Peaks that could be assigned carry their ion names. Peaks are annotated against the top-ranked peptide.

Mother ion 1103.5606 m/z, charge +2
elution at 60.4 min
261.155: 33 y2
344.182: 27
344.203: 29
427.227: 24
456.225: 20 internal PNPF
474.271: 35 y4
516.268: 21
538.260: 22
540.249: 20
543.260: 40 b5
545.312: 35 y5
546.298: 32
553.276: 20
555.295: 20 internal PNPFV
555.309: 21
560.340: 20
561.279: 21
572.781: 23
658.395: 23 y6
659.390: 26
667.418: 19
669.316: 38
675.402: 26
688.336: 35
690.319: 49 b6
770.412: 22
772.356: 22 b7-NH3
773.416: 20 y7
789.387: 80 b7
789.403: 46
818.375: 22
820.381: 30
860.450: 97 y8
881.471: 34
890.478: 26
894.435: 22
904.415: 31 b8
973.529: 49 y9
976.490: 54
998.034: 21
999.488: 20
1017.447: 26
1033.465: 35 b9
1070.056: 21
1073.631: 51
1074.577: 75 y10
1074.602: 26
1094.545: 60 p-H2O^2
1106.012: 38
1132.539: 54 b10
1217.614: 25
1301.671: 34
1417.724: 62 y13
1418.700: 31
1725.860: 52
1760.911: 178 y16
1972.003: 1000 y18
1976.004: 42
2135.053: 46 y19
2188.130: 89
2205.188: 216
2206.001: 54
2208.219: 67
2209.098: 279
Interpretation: AYPNPFVDEVTISDIANVNK (almost certain, 99%)
PTMs: none
Calculated monoisotopic mass: 2205.0954 Da
Precursor error: +5.1 ppm
Share of listed intensity explained: 54%
Backbone bonds with an ion: 16 of 19
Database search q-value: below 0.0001
Precursor neutral mass: 2205.107 Da
Stretches of unproven order: P3-N4, N17-V18, N19-K20

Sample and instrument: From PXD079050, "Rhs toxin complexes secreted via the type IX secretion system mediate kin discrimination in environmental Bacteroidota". Source organism: Chryseobacterium nematophagum. Recorded for this sample: material: culture supernatant (secreted proteins); genotype: wild type; time: overnight culture; extract: TCA precipitation. The protease used was trypsin. Instrument for these spectra: timsTOF HT.